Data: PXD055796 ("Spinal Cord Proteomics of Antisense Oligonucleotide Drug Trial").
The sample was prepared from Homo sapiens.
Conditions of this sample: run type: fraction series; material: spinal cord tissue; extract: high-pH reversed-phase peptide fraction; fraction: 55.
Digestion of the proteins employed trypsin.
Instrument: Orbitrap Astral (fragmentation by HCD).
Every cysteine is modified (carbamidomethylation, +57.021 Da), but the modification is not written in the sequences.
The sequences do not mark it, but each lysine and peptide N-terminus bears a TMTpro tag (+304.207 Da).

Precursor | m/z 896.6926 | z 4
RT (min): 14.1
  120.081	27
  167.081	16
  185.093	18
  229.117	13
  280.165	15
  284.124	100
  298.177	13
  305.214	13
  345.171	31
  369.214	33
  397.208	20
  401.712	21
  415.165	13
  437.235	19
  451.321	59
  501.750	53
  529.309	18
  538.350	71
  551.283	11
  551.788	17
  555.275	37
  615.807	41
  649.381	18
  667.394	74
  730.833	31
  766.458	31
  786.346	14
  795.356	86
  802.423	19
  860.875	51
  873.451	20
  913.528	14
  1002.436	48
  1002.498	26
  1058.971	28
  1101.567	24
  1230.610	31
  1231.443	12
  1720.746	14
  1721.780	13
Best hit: SHCIAEVEN(deam)DEMPADLPSLAADFVESK, 0.95
Modified residues: deamidation on N9
Formula: C142[13C]14H245N33[15N]4O54S2
Share of listed intensity explained: 97%
Backbone bonds with an ion: 17 of 26
From protein: Albumin (ALB, P02768)
Residues: 311-337
Taxon: Homo sapiens
Precursor neutral mass: 3582.741 Da
Order taken from the database: S1-H2, N9-D10, P13-D15, P17-D22
Matched peaks: 284.124 = internal PAD, 795.356 = b11^2, 667.394 = y3, 538.350 = y2, 451.321 = y1, 501.750 = b6^2, 860.875 = b12^2, 1002.436 = b15^2, 615.807 = b8^2, 555.275 = internal PSLAAD, 369.214 = internal PSLA, 730.833 = b10^2, 345.171 = b3^2, 766.458 = y4, 1230.610 = b8, 1058.971 = b16^2, 120.081 = F immonium, 1002.498 = b6, 1101.567 = b7, 401.712 = b4^2, 397.208 = internal PADL, 873.451 = b5, 802.423 = b4, 437.235 = b5^2, 185.093 = internal PS, 649.381 = y3-H2O, 529.309 = b2, 167.081 = internal PS-H2O, 280.165 = internal LPS-H2O, 1720.746 = b12, 913.528 = y5, 786.346 = b11-H2O^2, 415.165 = internal MPAD, 229.117 = internal EV, 298.177 = internal LPS, 305.214 = tag ion, 551.283 = b7^2